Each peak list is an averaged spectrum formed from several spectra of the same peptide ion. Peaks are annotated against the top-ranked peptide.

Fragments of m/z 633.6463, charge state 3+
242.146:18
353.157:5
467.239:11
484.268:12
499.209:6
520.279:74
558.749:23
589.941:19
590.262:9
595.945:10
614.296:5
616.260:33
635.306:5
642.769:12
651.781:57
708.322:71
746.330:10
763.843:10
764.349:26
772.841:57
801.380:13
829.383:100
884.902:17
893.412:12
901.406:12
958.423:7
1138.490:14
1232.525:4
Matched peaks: 829.383 y15 2+ | 520.279 y4 | 708.322 y13 2+ | 772.841 y14 2+ | 651.781 y12 2+ | 616.260 y11 2+ | 764.349 y6 | 558.749 y10 2+ | 242.146 b2 | 884.902 y16-NH3 2+ | 901.406 y7 | 893.412 y16 2+ | 484.268 b4 | 642.769 y12-H2O 2+ | 467.239 b4-NH3 | 763.843 y14-H2O 2+ | 746.330 y6-H2O | 595.945 y16 3+ | 958.423 y8 | 635.306 y5 | 353.157 internal GTGH
Peptide candidates:
1) LQLELAN[Deamidated]GTGHEDPTFR (confident, 99%)
Molecular formula: C82H127N23O29; Intensity explained: 89%; Order not shown by the fragments: G8-T9, P14-R17

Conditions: The sample was sourced from Zea mays. The peptide ions were fragmented by CID.